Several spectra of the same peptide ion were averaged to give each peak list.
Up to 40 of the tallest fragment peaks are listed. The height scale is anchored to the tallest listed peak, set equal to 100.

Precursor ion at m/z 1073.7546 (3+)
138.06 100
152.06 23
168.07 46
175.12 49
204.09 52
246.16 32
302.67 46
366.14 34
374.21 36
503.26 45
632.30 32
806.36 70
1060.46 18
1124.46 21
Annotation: y1 +R = 175.12 | y2 +A = 246.16 | y3 +Q = 374.21 | y4 +E = 503.26 | y5 +E = 632.30 | y7 +SS = 806.36 | y10 +GNM[+15.9949] = 1124.46 | y10-CH4SO = 1060.46
Matches: {"NASNDGSEGM[+15.9949]LGAGTGMDANGGN[+0.9840]GNM[+15.9949]SSEEQAR": "20%", "NASNDGSEGM[+15.9949]LGAGTGMDAN[+0.9840]GGNGNM[+15.9949]SSEEQAR": "15%", "N[+0.9840]ASNDGSEGM[+15.9949]LGAGTGMDANGGNGNM[+15.9949]SSEEQAR": "10%", "NASN[+0.9840]DGSEGMLGAGTGM[+15.9949]DANGGNGNM[+15.9949]SSEEQAR": "5%", "none of these": "50%"}

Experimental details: organism=Escherichia coli. Frag. method: HCD.